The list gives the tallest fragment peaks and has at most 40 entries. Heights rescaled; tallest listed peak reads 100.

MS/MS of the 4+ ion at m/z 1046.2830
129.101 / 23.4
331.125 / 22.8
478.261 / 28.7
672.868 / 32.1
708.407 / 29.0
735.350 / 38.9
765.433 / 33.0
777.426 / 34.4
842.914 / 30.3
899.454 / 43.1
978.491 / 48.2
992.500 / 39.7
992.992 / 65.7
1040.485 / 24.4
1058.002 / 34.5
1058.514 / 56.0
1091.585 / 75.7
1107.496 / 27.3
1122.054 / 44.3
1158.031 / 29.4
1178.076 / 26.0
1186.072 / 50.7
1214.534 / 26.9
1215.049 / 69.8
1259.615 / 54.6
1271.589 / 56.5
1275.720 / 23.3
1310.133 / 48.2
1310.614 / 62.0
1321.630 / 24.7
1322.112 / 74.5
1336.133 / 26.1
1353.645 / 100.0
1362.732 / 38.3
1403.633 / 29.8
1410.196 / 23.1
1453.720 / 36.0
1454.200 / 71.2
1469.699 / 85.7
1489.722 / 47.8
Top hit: KYSVWIGGSILASLSTFQQMWISKPEYDEAGPSIVHR picked at isotope +1 (0.90)
PTMs: none
Share of listed intensity explained: 56%
Bonds covered: 18 of 36
Protein: Actin, gamma-enteric smooth muscle (ACTG2, P63267)
Organism: Homo sapiens
Observed mass: 4181.103 Da (M+1 peak)
Residues whose order the peaks leave open: K1-V4, W5-I6, G7-S9, L11-A12, S23-K24, P25-A30, P32-R37
Annotated peaks:
478.261,b4
672.868,b13-H2O^2+
708.407,y6
735.350,y13^2+
765.433,y7
777.426,b6
842.914,y15^2+
899.454,y16^2+
978.491,b9
992.500,y17^2+
1058.002,y18^2+
1091.585,b10
1122.054,y19^2+
1186.072,y20^2+
1259.615,y21^2+
1275.720,b12
1310.133,y22^2+
1353.645,y23^2+
1362.732,b13
1410.196,y24^2+
1453.720,y25^2+
1469.699,y13

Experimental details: Sampled organism(s): Homo sapiens. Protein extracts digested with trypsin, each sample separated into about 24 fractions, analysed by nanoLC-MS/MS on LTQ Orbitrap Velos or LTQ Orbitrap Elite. Enzymatic digestion was performed using trypsin. For these spectra the fragmentation method was HCD.